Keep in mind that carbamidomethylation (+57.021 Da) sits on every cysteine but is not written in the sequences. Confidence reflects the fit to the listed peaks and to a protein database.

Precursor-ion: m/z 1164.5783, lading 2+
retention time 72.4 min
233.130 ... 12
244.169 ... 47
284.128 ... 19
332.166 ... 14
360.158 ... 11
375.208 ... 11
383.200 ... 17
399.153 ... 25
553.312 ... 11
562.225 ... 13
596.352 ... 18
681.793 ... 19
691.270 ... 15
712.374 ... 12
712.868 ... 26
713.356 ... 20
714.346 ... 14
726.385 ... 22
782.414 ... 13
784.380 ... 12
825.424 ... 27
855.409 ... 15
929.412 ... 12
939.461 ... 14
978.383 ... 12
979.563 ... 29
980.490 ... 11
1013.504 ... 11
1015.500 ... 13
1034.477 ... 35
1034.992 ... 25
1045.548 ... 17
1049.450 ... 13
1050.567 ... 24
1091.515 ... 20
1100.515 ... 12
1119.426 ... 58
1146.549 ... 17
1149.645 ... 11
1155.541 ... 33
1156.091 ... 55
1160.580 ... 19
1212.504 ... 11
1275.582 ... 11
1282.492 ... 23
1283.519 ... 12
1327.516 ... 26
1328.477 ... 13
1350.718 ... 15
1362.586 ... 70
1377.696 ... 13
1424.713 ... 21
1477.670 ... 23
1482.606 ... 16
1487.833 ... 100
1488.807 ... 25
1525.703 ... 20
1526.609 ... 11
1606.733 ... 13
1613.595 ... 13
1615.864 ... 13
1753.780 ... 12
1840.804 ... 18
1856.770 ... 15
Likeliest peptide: FIGGLSFETTDDSLREHFEK
Posterior probability: 99%
PTMs: none; Chemical formula: C104H154N26O35; Monoisotopic mass: 2327.1070 Da; Precursor error: +15.1 ppm; Matched intensity: 16%; Species: Homo sapiens; Residues whose order the peaks leave open: F1-I2, S13-E19
Marked peaks: [(375.208, "b4"), (1034.477, "y18 2+"), (1045.548, "y8"), (1091.515, "b19 2+"), (1155.541, "precursor-H2O 2+"), (1160.580, "y9"), (1275.582, "y10"), (1477.670, "y12"), (1606.733, "y13"), (1753.780, "y14"), (1840.804, "y15")]

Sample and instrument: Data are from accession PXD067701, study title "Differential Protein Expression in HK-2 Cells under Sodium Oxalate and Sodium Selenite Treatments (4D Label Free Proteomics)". Sample organism: Homo sapiens. Experimental condition: strain: HK-2; material: cells. The proteins had been digested by trypsin. MS instrument: Q Exactive | fragmentation: HCD.